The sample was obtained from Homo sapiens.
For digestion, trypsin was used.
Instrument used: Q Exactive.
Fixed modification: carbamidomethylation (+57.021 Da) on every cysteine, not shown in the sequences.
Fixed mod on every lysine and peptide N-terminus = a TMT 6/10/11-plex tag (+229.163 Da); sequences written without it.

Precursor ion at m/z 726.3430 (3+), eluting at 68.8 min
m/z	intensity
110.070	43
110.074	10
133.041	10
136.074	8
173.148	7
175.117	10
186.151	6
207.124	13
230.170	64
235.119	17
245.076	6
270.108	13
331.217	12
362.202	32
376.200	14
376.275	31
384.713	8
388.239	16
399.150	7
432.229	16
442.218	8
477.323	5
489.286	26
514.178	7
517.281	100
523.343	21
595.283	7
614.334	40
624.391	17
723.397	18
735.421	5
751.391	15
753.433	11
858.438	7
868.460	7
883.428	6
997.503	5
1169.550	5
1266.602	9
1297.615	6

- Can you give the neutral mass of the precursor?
  Take the m/z, subtract 1.00728, multiply what remains by 3, and you get 2176.007 Da.

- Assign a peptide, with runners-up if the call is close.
  * TGEPHCPGDEDETFK (99%)

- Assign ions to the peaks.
  b3: 517.281
intact tag: 230.170
imm. H: 110.070
b4: 614.334
y1: 376.275
a3: 489.286
y2: 523.343
a5: 723.397
internal PH: 235.119
y3: 624.391
b2: 388.239
b5: 751.391
b5++: 376.200
internal PGD: 270.108
internal PH-CO: 207.124
b1: 331.217
y4: 753.433
imm. C(cam): 133.041
y9: 1266.602
y5: 868.460
internal PGDE: 399.150
internal PGDED: 514.178
internal DE: 245.076
y6: 997.503
y8: 1169.550
y4-H2O: 735.421

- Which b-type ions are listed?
  b1, b2, b3, b4 and b5.

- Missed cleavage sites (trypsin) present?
  None.